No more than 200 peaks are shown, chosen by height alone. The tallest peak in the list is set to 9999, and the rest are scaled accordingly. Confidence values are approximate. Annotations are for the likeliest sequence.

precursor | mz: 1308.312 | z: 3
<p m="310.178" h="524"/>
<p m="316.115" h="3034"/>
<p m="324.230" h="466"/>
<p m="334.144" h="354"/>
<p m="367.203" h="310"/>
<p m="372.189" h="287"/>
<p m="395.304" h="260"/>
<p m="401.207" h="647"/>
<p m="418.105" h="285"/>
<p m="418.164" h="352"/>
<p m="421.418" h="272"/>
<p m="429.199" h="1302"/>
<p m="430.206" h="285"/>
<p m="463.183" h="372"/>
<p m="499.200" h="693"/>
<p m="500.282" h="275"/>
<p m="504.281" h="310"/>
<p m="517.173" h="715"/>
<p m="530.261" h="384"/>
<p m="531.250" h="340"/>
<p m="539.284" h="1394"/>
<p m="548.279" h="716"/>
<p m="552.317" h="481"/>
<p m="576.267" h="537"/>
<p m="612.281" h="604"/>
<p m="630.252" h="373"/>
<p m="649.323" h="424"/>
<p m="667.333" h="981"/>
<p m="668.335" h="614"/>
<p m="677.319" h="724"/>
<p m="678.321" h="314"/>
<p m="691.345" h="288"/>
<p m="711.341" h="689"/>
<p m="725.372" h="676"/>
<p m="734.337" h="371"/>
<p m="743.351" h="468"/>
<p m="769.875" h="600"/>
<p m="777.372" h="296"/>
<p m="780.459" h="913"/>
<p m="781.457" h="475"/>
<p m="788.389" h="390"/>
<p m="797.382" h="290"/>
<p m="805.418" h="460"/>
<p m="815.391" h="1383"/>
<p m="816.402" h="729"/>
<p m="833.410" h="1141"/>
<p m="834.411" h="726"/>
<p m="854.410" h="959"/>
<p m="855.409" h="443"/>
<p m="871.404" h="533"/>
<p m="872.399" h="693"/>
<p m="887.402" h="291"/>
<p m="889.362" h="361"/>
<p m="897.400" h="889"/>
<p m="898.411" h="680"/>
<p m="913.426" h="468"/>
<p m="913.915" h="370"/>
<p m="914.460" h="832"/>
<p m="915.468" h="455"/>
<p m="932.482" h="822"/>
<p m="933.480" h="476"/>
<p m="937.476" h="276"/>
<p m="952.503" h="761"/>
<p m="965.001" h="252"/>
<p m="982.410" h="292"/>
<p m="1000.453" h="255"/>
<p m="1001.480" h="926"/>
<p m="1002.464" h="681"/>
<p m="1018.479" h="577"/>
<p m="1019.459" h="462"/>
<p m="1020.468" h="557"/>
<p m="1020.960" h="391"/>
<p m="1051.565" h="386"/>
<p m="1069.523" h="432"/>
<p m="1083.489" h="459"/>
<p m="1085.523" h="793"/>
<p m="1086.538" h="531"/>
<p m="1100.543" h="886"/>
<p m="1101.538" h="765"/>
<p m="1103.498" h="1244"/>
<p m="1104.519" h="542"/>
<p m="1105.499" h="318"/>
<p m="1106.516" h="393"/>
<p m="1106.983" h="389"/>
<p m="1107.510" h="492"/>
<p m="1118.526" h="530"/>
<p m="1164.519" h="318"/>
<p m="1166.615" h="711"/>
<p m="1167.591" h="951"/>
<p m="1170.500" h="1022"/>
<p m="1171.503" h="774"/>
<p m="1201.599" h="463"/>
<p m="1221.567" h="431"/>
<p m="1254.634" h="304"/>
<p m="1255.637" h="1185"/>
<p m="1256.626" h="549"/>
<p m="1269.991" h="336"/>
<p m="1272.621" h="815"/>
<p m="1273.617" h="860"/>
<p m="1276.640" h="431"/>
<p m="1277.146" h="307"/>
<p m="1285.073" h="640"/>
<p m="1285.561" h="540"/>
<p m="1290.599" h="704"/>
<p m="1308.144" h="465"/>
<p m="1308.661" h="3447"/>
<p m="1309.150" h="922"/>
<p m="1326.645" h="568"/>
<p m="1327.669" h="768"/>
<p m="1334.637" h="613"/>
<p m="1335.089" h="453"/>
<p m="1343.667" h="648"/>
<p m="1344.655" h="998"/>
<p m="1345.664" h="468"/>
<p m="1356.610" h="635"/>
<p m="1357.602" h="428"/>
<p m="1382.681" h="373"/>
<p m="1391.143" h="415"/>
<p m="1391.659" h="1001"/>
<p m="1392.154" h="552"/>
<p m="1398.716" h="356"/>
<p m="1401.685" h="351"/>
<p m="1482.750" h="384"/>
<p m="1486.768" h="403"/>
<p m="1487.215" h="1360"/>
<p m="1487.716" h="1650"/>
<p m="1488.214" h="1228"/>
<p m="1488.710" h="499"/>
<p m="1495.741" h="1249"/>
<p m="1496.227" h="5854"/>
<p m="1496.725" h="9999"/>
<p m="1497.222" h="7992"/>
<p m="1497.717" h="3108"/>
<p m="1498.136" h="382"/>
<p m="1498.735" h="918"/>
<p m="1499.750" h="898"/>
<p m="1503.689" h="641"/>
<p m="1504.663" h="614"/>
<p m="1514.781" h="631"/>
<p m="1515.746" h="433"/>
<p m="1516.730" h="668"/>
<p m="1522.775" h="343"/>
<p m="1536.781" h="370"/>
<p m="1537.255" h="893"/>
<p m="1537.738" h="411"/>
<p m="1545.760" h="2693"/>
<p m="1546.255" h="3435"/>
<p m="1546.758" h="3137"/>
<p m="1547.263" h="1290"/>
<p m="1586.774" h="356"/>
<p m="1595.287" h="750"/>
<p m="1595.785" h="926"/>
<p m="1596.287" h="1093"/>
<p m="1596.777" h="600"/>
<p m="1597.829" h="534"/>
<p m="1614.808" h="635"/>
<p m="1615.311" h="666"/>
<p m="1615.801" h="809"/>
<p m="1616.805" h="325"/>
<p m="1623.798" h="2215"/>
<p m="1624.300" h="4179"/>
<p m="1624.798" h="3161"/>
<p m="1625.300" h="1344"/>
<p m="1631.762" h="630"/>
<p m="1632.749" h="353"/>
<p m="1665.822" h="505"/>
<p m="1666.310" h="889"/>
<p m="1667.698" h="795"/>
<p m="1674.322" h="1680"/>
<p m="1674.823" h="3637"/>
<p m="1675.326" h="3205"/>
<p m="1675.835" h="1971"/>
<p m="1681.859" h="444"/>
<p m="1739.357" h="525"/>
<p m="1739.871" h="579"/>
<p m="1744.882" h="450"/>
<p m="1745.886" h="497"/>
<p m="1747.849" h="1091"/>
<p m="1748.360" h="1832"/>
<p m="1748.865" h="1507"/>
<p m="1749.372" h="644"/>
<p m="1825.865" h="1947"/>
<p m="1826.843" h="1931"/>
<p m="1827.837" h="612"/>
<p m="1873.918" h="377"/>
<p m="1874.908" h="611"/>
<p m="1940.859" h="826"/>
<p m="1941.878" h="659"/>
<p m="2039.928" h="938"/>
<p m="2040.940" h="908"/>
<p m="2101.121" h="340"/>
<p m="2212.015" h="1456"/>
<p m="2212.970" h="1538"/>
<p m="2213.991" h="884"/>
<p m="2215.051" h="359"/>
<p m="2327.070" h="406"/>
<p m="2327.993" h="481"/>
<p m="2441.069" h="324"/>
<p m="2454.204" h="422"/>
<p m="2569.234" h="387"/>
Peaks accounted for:
y3: 367.20
y5: 539.28
y7: 711.34
y9: 897.40
y12: 1170.50
y14: 1356.61
y15: 1503.69
y16: 1631.76
y18: 1825.87
y18++: 913.43
y19: 1940.86
y20: 2039.93
y20++: 1020.47
y22: 2212.02
y22++: 1106.52
y25++: 1285.07
y27++: 1391.14
y29++: 1496.23
y30++: 1545.76
y31++: 1595.29
y32++: 1623.80
y33++: 1674.32
y34++: 1747.85
b3: 316.12
b4: 429.20
b5: 576.27
b6: 677.32
b7: 734.34
b8: 833.41
b9: 932.48
b25++: 1327.67
y29-H2O++: 1487.22
y30-NH3++: 1537.26
y31-NH3++: 1586.77
y32-H2O++: 1614.81
y33-NH3++: 1665.82
y34-NH3++: 1739.36
b8-H2O: 815.39
b9-H2O: 914.46
b23-H2O++: 1201.60
a4: 401.21
a6: 649.32
a8: 805.42
int(PIL): 324.23
b4 13C: 430.21
b6 13C: 678.32
b8 13C: 834.41
y9 13C: 898.41
b9-H2O 13C: 915.47
b9 13C: 933.48
y12 13C: 1171.50
y14 13C: 1357.60
y29-H2O++ 13C: 1487.72
y29-H2O++ 13C2: 1488.21
y29-H2O++ 13C3: 1488.71
y29++ 13C: 1496.73
y29++ 13C2: 1497.22
y29++ 13C3: 1497.72
y30++ 13C: 1546.26
y30++ 13C2: 1546.76
y30++ 13C3: 1547.26
y31++ 13C: 1595.79
y31++ 13C2: 1596.29
y31++ 13C3: 1596.78
y32-H2O++ 13C: 1615.31
y32-H2O++ 13C2: 1615.80
y32++ 13C: 1624.30
y32++ 13C2: 1624.80
y32++ 13C3: 1625.30
y33++ 13C: 1674.82
y33++ 13C2: 1675.33
y33++ 13C3: 1675.84
y34-NH3++ 13C: 1739.87
y34++ 13C: 1748.36
y34++ 13C2: 1748.87
y34++ 13C3: 1749.37
y19 13C: 1941.88
y20 13C: 2040.94
Top candidate: GEELFTGVVPILVELDGDVN[Deamidated]GHKFSVSGEGEGDATYGK
Confidence: 98%
Theoretical neutral mass: 3921.8796 Da
Explained intensity: 61%
Backbone bonds with an ion: 22 of 37
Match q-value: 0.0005
From protein: Green fluorescent protein (GFP, P42212)
Protein positions: 4-41
Taxon: Aequorea victoria
Precursor neutral mass: 3921.914 Da
Residues the ladder does not order: G1-E3, P10-I11, L12-V13, E14-D16, G17-D18, G21-H22, S27-E29, G30-E31, G32-D33, A34-T35, Y36-K38

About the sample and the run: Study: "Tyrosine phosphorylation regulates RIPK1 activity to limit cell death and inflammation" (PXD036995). The specimen is from Homo sapiens. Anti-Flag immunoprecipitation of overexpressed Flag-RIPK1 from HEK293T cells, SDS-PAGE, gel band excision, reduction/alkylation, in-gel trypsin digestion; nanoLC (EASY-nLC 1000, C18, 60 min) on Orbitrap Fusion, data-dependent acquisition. Proteins were subjected to digestion with trypsin. The measurements used Orbitrap Fusion as the mass spectrometer and HCD for fragmentation.